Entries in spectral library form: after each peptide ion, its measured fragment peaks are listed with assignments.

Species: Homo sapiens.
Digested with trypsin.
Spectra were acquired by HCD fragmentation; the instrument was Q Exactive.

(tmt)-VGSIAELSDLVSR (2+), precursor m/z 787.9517
120.081	18	?
136.076	11	?
158.092	8	y1-NH3
159.092	5	?
175.119	35	y1
175.157	8	?
188.160	4	?
229.118	4	int DL
230.171	100	intact tag
245.124	15	y2-NH3
248.181	20	?
301.244	28	a1
316.151	5	int LSD
329.239	25	b1
331.220	6	?
362.203	7	?
365.240	3	?
376.276	25	?
386.260	13	b2
456.293	4	y4-H2O
473.292	20	b3
473.329	8	?
474.304	55	y4
519.813	8	?
558.382	10	a4
572.326	9	?
580.347	4	?
586.378	21	b4
657.414	27	b5
685.408	9	?
899.542	5	b7
989.526	11	y9
1101.603	42	b9
1158.656	3	?
1189.644	5	y11
1246.664	25	y12
1345.734	4	?
1400.756	8	?
1416.777	5	?
1418.773	57	?
P(correct): 99%